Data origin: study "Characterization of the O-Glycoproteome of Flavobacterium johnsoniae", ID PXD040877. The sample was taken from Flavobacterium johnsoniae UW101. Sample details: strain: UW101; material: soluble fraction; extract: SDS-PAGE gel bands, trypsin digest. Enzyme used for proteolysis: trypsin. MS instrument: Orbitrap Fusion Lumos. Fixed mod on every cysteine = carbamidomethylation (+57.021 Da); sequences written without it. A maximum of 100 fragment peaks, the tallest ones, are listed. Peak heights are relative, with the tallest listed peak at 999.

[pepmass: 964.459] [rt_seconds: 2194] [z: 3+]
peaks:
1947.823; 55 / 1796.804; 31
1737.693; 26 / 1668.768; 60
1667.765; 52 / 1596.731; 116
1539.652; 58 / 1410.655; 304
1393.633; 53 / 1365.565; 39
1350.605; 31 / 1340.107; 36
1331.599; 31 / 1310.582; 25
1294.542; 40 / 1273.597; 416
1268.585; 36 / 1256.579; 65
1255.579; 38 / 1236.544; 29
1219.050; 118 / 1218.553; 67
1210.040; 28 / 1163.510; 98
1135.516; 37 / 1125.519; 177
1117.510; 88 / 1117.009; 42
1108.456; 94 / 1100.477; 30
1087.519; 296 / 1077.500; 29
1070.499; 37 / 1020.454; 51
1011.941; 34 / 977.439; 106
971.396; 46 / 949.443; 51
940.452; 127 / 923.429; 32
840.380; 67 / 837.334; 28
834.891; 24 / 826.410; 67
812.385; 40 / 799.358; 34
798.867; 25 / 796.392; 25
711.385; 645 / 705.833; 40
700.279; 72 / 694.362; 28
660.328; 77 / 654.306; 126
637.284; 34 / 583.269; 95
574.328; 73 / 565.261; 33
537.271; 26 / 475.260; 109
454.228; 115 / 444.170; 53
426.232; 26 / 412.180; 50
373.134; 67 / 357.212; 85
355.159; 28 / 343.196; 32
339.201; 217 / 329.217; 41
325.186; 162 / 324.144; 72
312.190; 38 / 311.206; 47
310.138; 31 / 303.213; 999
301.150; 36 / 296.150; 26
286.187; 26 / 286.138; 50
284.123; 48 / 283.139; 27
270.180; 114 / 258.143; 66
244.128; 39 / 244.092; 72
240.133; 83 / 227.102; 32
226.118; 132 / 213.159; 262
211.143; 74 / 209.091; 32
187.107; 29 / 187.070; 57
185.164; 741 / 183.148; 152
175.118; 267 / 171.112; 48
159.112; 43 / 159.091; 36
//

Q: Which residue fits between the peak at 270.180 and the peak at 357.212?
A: The gap equals 87.032 and corresponds to serine (S), which has a residue mass of 87.032.

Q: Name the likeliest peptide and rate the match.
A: VIGSVGEPINEEAWHWFNDHVGDKR - 0.99

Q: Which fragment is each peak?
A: y(1) 175.12 | y(2) 303.21 | y(4) 475.26 | y(5) 574.33 | y(6) 711.39 | y(7) 826.41 | y(8) 940.45 | y(9) 1087.52 | y(10) 1273.60 | y(11) 1410.66 | y(11) 2+ 705.83 | y(12) 1596.73 | y(12) 2+ 798.87 | y(13) 1667.77 | y(14) 1796.80 | y(16) 2+ 1020.45 | y(18) 2+ 1125.52 | y(20) 2+ 1218.55 | y(23) 2+ 1340.11 | b(2) 213.16 | b(3) 270.18 | b(4) 357.21 | y(2)-NH3 286.19 | y(6)-NH3 694.36 | y(8)-NH3 923.43 | y(9)-NH3 1070.50 | y(10)-H2O 1255.58 | y(10)-NH3 1256.58 | y(11)-NH3 1393.63 | y(16)-NH3 2+ 1011.94 | y(18)-NH3 2+ 1117.01 | y(20)-NH3 2+ 1210.04 | y(23)-NH3 2+ 1331.60 | b(4)-H2O 339.20 | b(24)-NH3 2+ 1350.61 | a(2) 185.16 | a(4) 329.22 | int(SV-CO) 159.11 | int(IG) 171.11 | int(PI-CO) 183.15 | int(GE) 187.07 | int(SV) 187.11 | int(EP-H2O) 209.09 | int(PI) 211.14 | int(EP) 227.10 | int(IGS-H2O) 240.13 | int(NE) 244.09 | int(DK) 244.13 | int(IGS) 258.14 | int(GEP) 284.12 | int(VGE) 286.14 | int(WH-CO) 296.15 | int(GDK) 301.15 | int(WH) 324.14 | int(PIN) 325.19 | int(NEE) 373.13 | int(NEEA) 444.17 | int(EPIN) 454.23 | int(PINEE) 583.27 | int(PINEEA) 654.31 | immonium W 159.09 | y(18)-NH3 2+ isotope 1117.51 | y(20) 2+ isotope 1219.05 | y(13) isotope 1668.77

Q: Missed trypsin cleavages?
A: 1 missed: after K24.

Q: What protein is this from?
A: Acetate--CoA ligase (Fjoh_2859, A5FFY2), residues 368 to 392.